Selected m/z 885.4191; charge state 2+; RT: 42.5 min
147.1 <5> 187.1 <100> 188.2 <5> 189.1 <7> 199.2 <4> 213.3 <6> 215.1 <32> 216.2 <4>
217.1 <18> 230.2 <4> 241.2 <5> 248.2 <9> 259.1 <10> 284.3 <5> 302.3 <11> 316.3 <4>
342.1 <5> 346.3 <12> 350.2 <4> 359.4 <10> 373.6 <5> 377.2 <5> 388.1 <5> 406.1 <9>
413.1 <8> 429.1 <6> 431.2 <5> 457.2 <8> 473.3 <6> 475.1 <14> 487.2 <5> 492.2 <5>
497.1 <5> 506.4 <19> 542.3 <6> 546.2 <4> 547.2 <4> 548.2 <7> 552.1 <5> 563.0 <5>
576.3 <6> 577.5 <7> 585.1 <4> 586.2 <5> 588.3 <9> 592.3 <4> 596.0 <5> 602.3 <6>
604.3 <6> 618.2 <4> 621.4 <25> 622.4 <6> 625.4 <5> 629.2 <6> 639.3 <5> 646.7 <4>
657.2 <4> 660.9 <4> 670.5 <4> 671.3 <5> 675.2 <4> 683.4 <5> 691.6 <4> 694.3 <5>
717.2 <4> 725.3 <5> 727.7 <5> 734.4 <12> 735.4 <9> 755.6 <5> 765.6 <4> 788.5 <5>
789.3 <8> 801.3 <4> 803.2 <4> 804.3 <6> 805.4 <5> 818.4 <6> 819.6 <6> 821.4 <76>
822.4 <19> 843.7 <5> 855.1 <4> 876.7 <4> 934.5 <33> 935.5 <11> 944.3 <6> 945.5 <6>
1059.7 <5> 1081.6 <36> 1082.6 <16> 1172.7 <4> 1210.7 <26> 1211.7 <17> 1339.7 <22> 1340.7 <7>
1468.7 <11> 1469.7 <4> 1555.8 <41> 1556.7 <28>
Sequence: TISEEEFISLDEETK (prob. 99%)
Modified residues: none | Mass error: -1.0 ppm | Matched intensity: 61% | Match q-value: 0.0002 | Protein: endopeptidase La (Ccel_0802, B8I823) | Protein positions: 188-202 | Taxon: Ruminiclostridium cellulolyticum | Measured neutral mass: 1768.824 Da | Stretches of unproven order: T1-I2
Assignments: {"147.1": "y_1 +K", "248.2": "y_2 +T", "377.2": "y_3 +E", "506.4": "y_4 +E", "621.4": "y_5 +D", "734.4": "y_6 +L", "821.4": "y_7 +S", "934.5": "y_8 +I", "1081.6": "y_9 +F", "1210.7": "y_10 +E", "1339.7": "y_11 +E", "670.5": "y_11²⁺", "1468.7": "y_12 +E", "1555.8": "y_13 +S", "215.1": "b_2 +TI", "302.3": "b_3 +S", "431.2": "b_4 +E", "230.2": "y_2-H2O", "604.3": "y_5-NH3", "284.3": "b_3-H2O", "542.3": "b_5-H2O", "671.3": "b_6-H2O", "818.4": "b_7-H2O", "187.1": "a_2", "622.4": "y_5+i", "822.4": "y_7+i", "935.5": "y_8+i", "1082.6": "y_9+i", "1211.7": "y_10+i", "1340.7": "y_11+i", "1469.7": "y_12+i", "1556.7": "y_13+i"}

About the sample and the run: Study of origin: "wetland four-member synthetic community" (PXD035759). Recorded for this sample: organism: Ruminiclostridium cellulolyticum + Desulfovibrio vulgaris + Methanospirillum hungatei + Methanosaeta concilii; strain: H10 + Hildenborough + JF-1 + GP6; material: cells (quad-culture cell pellet); medium: modified VM medium with 10 g/L cellulose. The peptides result from digestion with trypsin. These are HCD spectra acquired on LTQ Orbitrap Elite. Fragments were measured at unit resolution, so match them within 0.5 m/z.